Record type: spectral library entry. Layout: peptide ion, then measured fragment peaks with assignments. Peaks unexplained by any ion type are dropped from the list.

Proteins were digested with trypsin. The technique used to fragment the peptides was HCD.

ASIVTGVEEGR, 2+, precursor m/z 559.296
86.0970 <100.0> L/I immonium
747.3638 <36.8> y7
254.1497 <25.8> b3-H2O
846.4314 <20.9> y8
646.3157 <20.9> y6
175.1191 <10.3> y1
272.1610 <8.5> b3
185.1649 <8.2> int(IV-CO)
201.1233 <7.3> int(SI)
84.0449 <6.9> E-H2O immonium
232.1405 <5.8> y2
173.1286 <5.6> int(SI-CO)
159.0768 <5.1> b2
102.0555 <4.3> E immonium
490.2251 <4.0> y4
213.1598 <3.9> int(IV)
361.1835 <3.7> y3
131.0817 <3.5> a2
589.2969 <2.8> y5
Assignment confidence: 99%

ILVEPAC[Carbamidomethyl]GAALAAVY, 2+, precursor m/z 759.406
982.4991 <100.0> b10
227.1744 <73.1> b2
199.1796 <46.9> a2
182.0804 <42.4> y1
136.0752 <38.9> Y immonium
281.1485 <35.4> y2
911.4604 <23.8> b9
1095.5808 <20.1> b11
455.2857 <19.0> b4
326.2415 <17.7> b3
1166.6171 <8.8> b12
Assignment confidence: 99%

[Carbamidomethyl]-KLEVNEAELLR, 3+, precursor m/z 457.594
175.1185 <100.0> y1
530.3279 <82.5> y4
102.0546 <69.4> E immonium
401.2857 <60.3> y3
601.3651 <34.3> y5
288.2019 <33.5> y2
186.1231 <27.3> b1
141.1019 <25.6> b2-H2O 2+
512.3156 <22.7> y4-H2O
271.1758 <18.0> y2-NH3
428.2485 <16.7> b3
158.0918 <16.4> y1-NH3
243.1328 <15.4> int(LE)
199.1799 <14.3> int(LL-CO)
215.1385 <14.2> int(LE-CO)
226.0816 <13.5> int(NE-H2O)
527.3179 <10.8> b4
624.3326 <10.2> b5-NH3
314.1690 <9.9> int(AEL)
244.0921 <9.5> int(NE)
201.0864 <9.3> int(EA)
173.0917 <8.6> int(EA-CO)
214.1173 <8.5> int(VN)
770.4016 <7.1> b6
753.3742 <6.7> b6-NH3
227.1745 <6.2> int(LL)
Assignment confidence: 85%

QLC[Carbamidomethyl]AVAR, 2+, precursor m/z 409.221
86.0969 <100.0> L/I immonium
72.0813 <32.8> V immonium
576.2917 <28.9> y5
133.0430 <23.3> C(cam) immonium
400.2150 <22.0> prec-H2O 2+
175.1188 <16.8> y1
416.2625 <16.3> y4
101.0712 <14.6> a1
84.0448 <12.7> Q-NH3 immonium
345.2238 <11.3> y3
214.1546 <11.1> a2
246.1557 <10.8> y2
385.1534 <6.8> b3-NH3
224.1392 <6.3> b2-H2O
242.1495 <4.8> b2
288.6495 <4.4> y5 2+
225.1238 <4.0> b2-NH3
Assignment confidence: 98%